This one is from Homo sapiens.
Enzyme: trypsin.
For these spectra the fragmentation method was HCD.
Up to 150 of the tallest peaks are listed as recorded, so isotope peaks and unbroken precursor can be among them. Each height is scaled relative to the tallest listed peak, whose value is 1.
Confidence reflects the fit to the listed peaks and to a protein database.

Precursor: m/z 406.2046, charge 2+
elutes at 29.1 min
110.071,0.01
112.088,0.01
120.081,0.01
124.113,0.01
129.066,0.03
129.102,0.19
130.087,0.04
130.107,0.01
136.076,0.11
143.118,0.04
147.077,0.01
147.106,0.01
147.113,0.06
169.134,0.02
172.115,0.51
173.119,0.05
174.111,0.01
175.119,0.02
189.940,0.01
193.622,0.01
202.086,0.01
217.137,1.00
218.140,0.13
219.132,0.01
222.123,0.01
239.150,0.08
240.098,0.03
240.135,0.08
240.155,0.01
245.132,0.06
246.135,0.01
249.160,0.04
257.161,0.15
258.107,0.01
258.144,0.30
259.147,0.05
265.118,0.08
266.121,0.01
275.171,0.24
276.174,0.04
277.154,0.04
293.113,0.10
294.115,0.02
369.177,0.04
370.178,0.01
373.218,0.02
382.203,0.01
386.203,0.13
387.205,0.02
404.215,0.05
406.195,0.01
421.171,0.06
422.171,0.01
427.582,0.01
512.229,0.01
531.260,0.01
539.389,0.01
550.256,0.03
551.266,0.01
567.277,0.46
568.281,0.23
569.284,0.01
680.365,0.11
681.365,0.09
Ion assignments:
217.14 a2
567.28 y4
258.14 y2-NH3
275.17 y2
568.28 y4 13C
129.10 y1-H2O
257.16 y2-H2O
218.14 a2 13C
386.20 y3-H2O
680.37 y5
136.08 imm Y
293.11 int. YE
681.37 y5 13C
265.12 int. YE-CO
245.13 b2
421.17 int. YEQ
147.11 y1
404.22 y3
259.15 y2-NH3 13C
276.17 y2 13C
277.15 int. IY
130.09 y1-NH3
249.16 int. IY-CO
550.26 y4-NH3
240.10 int. EQ-H2O
387.21 y3-H2O 13C
294.12 int. YE 13C
258.11 int. EQ
422.17 int. YEQ 13C
406.20 int. IYE
266.12 int. YE-CO 13C
246.14 b2 13C
569.28 y4 13C2
130.11 y1-H2O 13C
Best candidate: MIYEQK
Chance of being right: 99%
Runners-up: -
PTMs: none | Precursor mass error: +0.1 ppm | Intensity explained: 79% | Species: Homo sapiens | Measured neutral mass: 810.395 Da